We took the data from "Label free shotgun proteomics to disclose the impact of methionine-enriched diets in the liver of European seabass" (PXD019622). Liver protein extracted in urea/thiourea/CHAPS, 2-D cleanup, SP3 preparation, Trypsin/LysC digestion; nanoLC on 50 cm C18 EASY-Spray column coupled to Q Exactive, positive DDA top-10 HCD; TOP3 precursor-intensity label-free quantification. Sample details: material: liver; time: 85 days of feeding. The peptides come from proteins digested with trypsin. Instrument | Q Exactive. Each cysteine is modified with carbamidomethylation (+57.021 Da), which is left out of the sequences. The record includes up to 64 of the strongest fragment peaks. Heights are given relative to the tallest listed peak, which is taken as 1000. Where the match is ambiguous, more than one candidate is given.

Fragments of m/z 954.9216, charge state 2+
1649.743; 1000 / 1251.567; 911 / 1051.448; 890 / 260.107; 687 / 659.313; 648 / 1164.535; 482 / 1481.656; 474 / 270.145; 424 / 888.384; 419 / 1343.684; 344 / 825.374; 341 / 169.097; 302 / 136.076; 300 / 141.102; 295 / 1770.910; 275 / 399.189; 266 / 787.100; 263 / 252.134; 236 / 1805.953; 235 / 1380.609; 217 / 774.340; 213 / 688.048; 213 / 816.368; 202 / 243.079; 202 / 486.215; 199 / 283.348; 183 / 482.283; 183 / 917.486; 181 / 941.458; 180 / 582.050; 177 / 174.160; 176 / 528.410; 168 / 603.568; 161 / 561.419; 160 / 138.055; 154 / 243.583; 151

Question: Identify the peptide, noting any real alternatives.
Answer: VCPATESIYNDSFYSR, near certain, 99%

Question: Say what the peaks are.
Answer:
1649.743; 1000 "y14" / 1251.567; 911 "y10" / 1051.448; 890 "y8" / 260.107; 687 "b2" / 659.313; 648 "y5" / 1164.535; 482 "y9" / 1481.656; 474 "y12" / 270.145; 424 "internal-PAT" / 888.384; 419 "y7" / 1343.684; 344 "unknown" / 825.374; 341 "y14++" / 169.097; 302 "internal-PA" / 136.076; 300 "imm(Y)" / 141.102; 295 "internal-PA-CO" / 1770.910; 275 "unknown" / 399.189; 266 "internal-PATE" / 787.100; 263 "unknown" / 252.134; 236 "internal-PAT-H2O" / 1805.953; 235 "unknown" / 1380.609; 217 "y11" / 774.340; 213 "y6" / 688.048; 213 "unknown" / 816.368; 202 "y14-H2O++" / 243.079; 202 "unknown" / 486.215; 199 "unknown" / 283.348; 183 "unknown" / 482.283; 183 "unknown" / 917.486; 181 "unknown" / 941.458; 180 "unknown" / 582.050; 177 "unknown" / 174.160; 176 "unknown" / 528.410; 168 "unknown" / 603.568; 161 "unknown" / 561.419; 160 "unknown" / 138.055; 154 "unknown" / 243.583; 151 "unknown"

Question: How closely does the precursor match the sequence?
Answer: The calculated m/z equals 954.9253; accordingly, the error equals -3.8 ppm.